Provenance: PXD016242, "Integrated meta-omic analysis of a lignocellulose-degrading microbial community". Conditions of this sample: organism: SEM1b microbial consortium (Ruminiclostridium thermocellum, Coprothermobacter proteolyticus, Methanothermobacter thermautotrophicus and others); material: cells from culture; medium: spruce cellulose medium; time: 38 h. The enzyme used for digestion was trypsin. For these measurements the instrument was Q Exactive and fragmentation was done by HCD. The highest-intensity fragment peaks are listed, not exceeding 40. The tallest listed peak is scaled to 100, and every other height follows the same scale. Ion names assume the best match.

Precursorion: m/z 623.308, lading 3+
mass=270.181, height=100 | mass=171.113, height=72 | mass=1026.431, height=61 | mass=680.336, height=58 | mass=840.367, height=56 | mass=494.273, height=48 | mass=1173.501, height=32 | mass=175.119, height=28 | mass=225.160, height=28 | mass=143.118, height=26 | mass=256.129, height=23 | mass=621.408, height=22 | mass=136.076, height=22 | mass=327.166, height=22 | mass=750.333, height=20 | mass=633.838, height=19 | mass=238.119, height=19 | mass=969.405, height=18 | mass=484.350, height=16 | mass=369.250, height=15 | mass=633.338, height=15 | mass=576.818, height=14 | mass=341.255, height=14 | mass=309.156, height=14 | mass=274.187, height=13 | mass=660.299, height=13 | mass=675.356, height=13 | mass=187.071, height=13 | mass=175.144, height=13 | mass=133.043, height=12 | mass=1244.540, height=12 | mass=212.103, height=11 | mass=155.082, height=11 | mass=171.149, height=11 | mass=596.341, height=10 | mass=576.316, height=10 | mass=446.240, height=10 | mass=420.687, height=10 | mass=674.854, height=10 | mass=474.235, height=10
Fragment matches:
133.043	immonium C(cam)
136.076	immonium Y
143.118	a2
155.082	int PG
171.113	b2
175.119	y1
187.071	int GE
238.119	int PGT-H2O
256.129	int PGT
270.181	b3
274.187	y2
327.166	int PGTA
341.255	a4
369.250	b4
420.687	y7++
474.235	int PGTAF
494.273	y4
680.336	y6
750.333	y14++
840.367	y7
969.405	y8
1026.431	y9
1173.501	y10
1244.540	y11
Match: VAVVPGTAFGEC(+57.02)GEGYVR
How sure: near certain, 99%
Lower-ranked matches: nothing close
Chemical formula: C82H126N22O26S | Calculated mass: 1866.8934 Da | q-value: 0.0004 | Source protein: Aminotransferase (Cthe_0363, A3DCC2) | Location: 346-363 | Taxon: Acetivibrio thermocellus | Order not fixed by the main ion series: V1-A2, P5-T7, G13-E14, G15-Y16